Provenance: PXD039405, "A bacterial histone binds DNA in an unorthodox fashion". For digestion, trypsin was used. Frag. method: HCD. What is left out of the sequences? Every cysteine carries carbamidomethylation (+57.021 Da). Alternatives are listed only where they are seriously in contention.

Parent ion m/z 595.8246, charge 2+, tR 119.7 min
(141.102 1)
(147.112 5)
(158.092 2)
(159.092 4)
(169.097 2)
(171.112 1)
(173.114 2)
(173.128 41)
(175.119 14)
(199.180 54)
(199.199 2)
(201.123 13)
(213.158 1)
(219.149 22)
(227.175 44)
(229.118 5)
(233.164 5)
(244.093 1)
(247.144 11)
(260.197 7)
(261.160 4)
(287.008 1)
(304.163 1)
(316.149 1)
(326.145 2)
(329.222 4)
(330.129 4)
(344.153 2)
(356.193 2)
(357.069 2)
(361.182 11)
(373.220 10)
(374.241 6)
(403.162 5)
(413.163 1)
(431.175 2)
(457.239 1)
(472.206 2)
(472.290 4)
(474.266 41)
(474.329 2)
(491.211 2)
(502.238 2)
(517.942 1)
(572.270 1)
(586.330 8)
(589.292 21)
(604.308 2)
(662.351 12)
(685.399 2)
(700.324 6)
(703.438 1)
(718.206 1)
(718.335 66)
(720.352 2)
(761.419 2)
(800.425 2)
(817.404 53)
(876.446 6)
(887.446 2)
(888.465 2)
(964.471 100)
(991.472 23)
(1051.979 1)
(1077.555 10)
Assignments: {"y1": 175.119, "y2": 304.163, "y3": 361.182, "y4": 474.266, "y5": 589.292, "y6": 718.335, "y7": 817.404, "y8": 964.471, "y9": 1077.555, "b2": 227.175, "b3": 374.241, "y1-NH3": 158.092, "y3-NH3": 344.153, "y4-NH3": 457.239, "y5-NH3": 572.270, "y6-H2O": 700.324, "a2": 199.180, "int(IG)": 171.112, "int(FV-CO)": 219.149, "int(LF-CO)": 233.164, "int(FV)": 247.144, "int(LF)": 261.160, "int(FVED)": 491.211}
Top hit: LLFVEDIGER (prob. 99%)
PTMs: none
Calculated monoisotopic mass: 1189.6343 Da
Explained intensity: 71%
Backbone bonds with an ion: 9 of 9
Looks chimeric with: LDQDLYFSDVNVPTR, charge 3, m/z 594.63; its peaks: b2 229.118, y3 373.220, b4 472.206, y4 472.290, y5 586.330, y6 685.399, y7 800.425